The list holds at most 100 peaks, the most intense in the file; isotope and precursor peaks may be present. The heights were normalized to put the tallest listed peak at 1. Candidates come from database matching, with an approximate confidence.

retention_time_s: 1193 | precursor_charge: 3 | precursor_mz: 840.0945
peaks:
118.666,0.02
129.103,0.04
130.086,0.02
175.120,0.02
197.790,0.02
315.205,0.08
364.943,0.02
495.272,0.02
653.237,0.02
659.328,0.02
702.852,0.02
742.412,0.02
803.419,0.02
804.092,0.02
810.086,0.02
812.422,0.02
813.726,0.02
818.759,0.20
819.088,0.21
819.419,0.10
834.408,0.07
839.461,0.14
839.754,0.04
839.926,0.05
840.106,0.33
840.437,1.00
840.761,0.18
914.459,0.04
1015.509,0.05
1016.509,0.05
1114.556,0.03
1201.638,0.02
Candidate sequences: {"MLKKEPFDVNDSVTGDQGEIPAK": "fairly confident"}
Monoisotopic mass: 2517.2421 Da
Precursor error: +7.8 ppm
Share of listed intensity explained: 15%
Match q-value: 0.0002
Protein: ABC-type sugar transport system, periplasmic component (DEACI_0325, A0A8S0W1Q1)
Peak identities: 129.103 y1-H2O, 130.086 y1-NH3, 315.205 y3, 659.328 b11^2, 702.852 b12^2, 742.412 y7, 834.408 precursor-NH3^3, 914.459 y9, 1015.509 y10, 1016.509 y10 iso1, 1114.556 y11

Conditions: The biological source of the sample is Acididesulfobacillus acetoxydans. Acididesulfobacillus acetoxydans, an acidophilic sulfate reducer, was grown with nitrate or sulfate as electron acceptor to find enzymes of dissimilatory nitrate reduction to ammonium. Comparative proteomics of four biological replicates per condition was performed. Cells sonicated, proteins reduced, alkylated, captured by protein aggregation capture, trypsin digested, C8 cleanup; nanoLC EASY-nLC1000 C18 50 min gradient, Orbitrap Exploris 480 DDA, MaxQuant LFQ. Sample details: strain: DSM 29876; material: cells; medium: anoxic basal medium with glycerol and yeast extract; time: mid-exponential phase; treatment: nitrate as electron acceptor (20 mM nitrate). The protease used was trypsin. MS instrument: Orbitrap Exploris 480 | fragmentation: HCD.